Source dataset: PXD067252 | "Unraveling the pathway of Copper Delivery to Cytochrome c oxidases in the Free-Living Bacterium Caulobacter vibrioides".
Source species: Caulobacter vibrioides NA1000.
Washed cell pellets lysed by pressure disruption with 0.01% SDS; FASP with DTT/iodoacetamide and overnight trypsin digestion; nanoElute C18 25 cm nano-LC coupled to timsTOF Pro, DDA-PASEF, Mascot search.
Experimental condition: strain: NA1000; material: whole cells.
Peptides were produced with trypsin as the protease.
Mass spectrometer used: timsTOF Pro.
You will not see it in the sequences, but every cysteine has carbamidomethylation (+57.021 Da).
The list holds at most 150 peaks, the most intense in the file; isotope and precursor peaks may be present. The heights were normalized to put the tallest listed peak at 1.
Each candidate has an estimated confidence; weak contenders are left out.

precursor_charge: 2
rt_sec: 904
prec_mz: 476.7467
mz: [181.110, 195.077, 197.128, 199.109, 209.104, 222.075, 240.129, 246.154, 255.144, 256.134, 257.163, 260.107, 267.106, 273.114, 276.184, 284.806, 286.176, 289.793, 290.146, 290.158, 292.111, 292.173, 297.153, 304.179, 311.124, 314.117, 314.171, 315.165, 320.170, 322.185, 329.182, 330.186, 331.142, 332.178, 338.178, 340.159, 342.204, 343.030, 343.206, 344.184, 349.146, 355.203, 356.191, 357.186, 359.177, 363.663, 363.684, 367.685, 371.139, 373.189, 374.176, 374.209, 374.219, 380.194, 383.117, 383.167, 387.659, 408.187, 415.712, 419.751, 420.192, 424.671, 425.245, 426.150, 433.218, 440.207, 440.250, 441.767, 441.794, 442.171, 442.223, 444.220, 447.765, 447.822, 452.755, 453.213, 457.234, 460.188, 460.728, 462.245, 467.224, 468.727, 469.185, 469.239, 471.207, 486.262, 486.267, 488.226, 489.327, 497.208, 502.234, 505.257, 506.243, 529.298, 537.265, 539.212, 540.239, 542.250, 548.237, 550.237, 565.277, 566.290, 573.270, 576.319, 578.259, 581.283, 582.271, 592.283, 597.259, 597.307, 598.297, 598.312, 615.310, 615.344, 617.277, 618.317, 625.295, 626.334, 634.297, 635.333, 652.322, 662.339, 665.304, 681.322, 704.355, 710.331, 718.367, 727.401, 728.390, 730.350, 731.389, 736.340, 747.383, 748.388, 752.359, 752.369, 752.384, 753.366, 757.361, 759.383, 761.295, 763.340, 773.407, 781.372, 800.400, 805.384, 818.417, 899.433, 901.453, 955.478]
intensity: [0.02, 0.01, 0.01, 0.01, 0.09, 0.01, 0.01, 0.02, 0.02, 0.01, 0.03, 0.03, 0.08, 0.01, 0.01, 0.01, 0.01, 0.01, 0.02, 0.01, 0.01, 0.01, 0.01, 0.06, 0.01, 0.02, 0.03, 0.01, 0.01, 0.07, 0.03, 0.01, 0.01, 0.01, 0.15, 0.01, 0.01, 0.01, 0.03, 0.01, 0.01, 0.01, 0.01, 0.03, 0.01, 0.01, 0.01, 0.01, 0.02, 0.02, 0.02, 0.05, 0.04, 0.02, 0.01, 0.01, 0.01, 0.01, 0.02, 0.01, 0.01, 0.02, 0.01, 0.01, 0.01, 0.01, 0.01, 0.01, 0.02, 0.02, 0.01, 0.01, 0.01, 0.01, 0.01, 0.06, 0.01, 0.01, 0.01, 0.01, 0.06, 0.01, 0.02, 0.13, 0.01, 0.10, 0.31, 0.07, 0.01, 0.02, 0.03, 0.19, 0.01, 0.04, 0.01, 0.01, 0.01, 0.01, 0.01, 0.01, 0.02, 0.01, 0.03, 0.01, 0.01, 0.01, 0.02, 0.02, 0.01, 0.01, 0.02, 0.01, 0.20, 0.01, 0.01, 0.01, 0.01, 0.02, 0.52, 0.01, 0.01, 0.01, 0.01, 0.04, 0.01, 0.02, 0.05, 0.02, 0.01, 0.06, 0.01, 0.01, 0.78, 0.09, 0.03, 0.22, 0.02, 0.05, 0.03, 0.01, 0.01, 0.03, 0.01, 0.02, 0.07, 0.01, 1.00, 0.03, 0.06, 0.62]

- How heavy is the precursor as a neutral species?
  Evaluating 2 × (m/z − 1.00728) gives 951.479 Da.

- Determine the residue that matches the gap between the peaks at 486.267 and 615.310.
  That is a gap of 129.043, so it matches glutamate (E) (residue mass 129.043).

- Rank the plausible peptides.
  SLHEPVDR
Match confidence: 95%

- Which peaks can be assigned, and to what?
    290.146 y2
  320.170 b3-H2O
  332.178 b6^2+
  338.178 b3
  367.685 y6-H2O^2+
  467.224 b4
  469.239 y4-NH3
  486.267 y4
  615.310 y5
  752.369 y6
  753.366 y6 isotope

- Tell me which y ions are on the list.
  y2, y4, y5 and y6.